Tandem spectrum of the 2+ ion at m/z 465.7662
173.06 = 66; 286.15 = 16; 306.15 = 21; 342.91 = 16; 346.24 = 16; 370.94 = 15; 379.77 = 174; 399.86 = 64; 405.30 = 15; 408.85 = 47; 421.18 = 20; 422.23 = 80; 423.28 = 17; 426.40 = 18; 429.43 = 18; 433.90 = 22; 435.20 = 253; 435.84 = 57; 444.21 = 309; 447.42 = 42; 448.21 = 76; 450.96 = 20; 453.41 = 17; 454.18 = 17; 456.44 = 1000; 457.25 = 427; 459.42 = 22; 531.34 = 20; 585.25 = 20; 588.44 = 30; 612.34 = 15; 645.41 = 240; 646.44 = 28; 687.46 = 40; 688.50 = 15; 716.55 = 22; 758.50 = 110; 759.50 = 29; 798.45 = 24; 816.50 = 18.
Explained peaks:
ion	m/z
y3	346.24
y4	459.42
y5	588.44
y6	645.41
y7	758.50
y7^2	379.77
b1	173.06
b5	585.25
a4	444.21
precursor-H2O^2	456.44
y6 M+1	646.44
y7 M+1	759.50
What it could be:
- (carb)-EIGELAKK (85%)
Calculated mass: 929.5182 Da
Explained intensity: 59%
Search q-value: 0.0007
Protein's organism: Bacillus subtilis
Stretches of unproven order: A6-K8

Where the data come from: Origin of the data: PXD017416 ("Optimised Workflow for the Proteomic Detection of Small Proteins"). In terms of species, the sample is from Bacillus subtilis subsp. subtilis str. 168. Proteins were subjected to digestion with trypsin. Fragmentation was done with CID. MS2 resolution: low (0.5 m/z tolerance).